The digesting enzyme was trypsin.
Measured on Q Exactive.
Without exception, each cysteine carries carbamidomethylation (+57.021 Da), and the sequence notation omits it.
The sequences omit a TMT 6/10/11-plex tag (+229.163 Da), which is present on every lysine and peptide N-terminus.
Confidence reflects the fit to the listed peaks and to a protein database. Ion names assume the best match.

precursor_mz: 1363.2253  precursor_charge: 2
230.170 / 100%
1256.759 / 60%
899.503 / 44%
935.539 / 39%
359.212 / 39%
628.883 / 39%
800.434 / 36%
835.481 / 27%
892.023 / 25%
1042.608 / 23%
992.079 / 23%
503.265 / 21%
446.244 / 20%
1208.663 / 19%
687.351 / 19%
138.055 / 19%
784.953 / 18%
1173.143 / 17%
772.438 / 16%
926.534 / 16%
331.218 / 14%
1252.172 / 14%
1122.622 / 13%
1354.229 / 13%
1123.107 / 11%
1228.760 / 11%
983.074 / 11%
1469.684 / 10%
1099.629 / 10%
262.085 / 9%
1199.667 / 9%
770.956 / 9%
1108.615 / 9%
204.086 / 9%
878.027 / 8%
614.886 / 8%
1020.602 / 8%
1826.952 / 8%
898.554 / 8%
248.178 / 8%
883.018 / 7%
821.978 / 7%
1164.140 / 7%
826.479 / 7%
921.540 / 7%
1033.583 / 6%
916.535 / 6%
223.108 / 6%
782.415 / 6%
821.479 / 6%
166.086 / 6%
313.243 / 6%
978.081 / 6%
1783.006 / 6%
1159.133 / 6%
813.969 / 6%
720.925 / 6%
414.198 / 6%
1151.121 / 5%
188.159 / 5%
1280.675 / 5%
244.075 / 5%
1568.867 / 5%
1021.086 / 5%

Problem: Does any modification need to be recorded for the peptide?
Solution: None.

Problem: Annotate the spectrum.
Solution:
ion	m/z
y1 +F	166.086
y2 +G	223.108
y14	1469.684
y15 +K	1826.952
b1 +E	359.212
b2 +S	446.244
b3 +G	503.265
b5 +PS	687.351
b6 +L	800.434
b7 +V	899.503
b8 +K	1256.759
b11^2+ +PSQ	784.953
b12^2+ +T	835.481
b13^2+ +L	892.023
b14^2+ +S	935.539
b15^2+ +L	992.079
b16^2+ +T	1042.608
b17^2+ +C	1122.622
b18^2+ +T	1173.143
b19^2+ +A	1208.663
b20^2+ +S	1252.172
b21^2+ +G	1280.675
b6-H2O	782.415
b12-H2O^2+	826.479
b13-H2O^2+	883.018
b14-H2O^2+	926.534
b15-H2O^2+	983.074
b18-H2O^2+	1164.140
b19-H2O^2+	1199.667
a1	331.218
a6	772.438
a8	1228.760
parent-H2O^2+	1354.229
TC-H2O internal	244.075
TC internal	262.085
PSQT internal	414.198
whole tag	230.170

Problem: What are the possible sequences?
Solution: ESGPSLVKPSQTLSLTCTASGF, probability 99%

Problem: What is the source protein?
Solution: Ig-like domain-containing protein (A5D7Q2), residues 25 to 46 (other genes whose proteins hold it: 10).

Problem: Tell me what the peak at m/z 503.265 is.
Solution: The ion observed at m/z 503.265 is b3. It represents the first 3 residues (ESG), charge 1+.

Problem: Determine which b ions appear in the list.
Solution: b1, b2, b3, b5, b6, b7, b8, b11, b12, b13, b14, b15, b16, b17, b18, b19, b20 and b21.

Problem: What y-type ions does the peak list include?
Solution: y1, y2, y14 and y15.